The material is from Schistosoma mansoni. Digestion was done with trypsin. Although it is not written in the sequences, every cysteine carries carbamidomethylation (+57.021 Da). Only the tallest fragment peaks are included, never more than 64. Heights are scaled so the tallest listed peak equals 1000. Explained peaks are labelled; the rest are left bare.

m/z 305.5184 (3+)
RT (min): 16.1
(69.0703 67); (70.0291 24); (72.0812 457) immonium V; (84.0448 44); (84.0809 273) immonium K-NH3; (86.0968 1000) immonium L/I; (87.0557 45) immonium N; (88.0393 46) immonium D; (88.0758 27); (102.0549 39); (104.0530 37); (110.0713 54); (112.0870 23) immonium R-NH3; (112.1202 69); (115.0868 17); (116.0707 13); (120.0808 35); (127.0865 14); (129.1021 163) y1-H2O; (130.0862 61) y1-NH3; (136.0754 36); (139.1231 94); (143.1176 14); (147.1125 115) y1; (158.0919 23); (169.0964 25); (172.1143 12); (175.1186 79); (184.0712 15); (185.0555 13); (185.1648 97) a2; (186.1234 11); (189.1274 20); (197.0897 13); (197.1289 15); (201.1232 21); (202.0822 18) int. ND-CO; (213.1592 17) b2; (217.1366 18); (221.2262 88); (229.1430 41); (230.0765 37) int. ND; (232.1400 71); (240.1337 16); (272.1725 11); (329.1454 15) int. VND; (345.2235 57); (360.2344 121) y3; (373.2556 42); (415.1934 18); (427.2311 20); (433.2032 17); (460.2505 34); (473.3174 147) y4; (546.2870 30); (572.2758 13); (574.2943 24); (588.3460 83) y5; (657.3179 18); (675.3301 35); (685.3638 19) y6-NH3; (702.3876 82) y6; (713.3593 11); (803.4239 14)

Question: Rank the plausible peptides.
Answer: LVNDIGRK
Confidence: secure, 99%

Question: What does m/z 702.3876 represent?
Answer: The ion y6 gives the peak at m/z 702.3876; it corresponds to the last 6 residues (NDIGRK), charge 1+.

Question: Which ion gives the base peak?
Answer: The peak at m/z 86.0968 is immonium L/I: the immonium ion of leucine or isoleucine.

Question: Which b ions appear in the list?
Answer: b2.